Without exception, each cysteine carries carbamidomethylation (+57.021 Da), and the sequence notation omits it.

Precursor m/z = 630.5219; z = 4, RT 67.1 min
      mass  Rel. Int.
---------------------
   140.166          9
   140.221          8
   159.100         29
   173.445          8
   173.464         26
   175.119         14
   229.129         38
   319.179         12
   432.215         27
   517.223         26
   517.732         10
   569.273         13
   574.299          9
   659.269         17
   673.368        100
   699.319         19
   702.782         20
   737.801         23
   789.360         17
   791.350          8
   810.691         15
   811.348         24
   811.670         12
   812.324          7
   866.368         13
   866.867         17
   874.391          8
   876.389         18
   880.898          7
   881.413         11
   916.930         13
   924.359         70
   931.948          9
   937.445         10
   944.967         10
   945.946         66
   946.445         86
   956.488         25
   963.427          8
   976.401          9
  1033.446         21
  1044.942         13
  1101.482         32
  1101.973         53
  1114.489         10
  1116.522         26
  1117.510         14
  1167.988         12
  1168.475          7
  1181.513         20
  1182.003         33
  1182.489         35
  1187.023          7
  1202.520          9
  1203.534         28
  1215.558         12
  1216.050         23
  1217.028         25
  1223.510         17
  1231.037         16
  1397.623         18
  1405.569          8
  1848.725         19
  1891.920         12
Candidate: AVMTPGVEPGCSGHCSSYGHLCR [high]
Mods: only the fixed ones; Molecular formula: C102H159N33O34S4; Monoisotopic mass: 2518.0610 Da; Precursor error: -1.0 ppm; Explained intensity: 47%; Bond coverage: 15 of 22; Source protein: Contactin associated protein-like 3 (Cntnap3, E9PY62); Position in protein: 950-972; Protein's organism: Mus musculus; Observed mass: 2518.058 Da
Annotated peaks: 159.10 z1; 175.12 y1; 319.18 c3; 432.22 z3; 569.27 z4; 574.30 c6; 659.27 z11^2+; 673.37 c7; 699.32 c14^2+; 702.78 z12^2+; 789.36 z6; 811.35 z22^3+; 866.37 c17^2+; 866.87 c17^2+ isotope; 876.39 z7; 924.36 z16^2+; 956.49 c10; 963.43 z8; 976.40 c19^2+; 1044.94 c20^2+; 1101.48 c21^2+; 1116.52 c11; 1181.51 c22^2+; 1203.53 c12; 1397.62 c14; 1405.57 z12+1; 1848.73 z16+1

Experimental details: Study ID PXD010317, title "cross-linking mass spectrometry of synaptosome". The sample comes from Mus musculus. The sample: run type: fraction series; strain: C57BL/6; material: hippocampus; extract: synaptosome fraction; treatment: DSSO cross-linking; fraction: SCX fraction 18. The digesting enzyme was trypsin. The measurements used LTQ Orbitrap Elite as the mass spectrometer and ETD for fragmentation.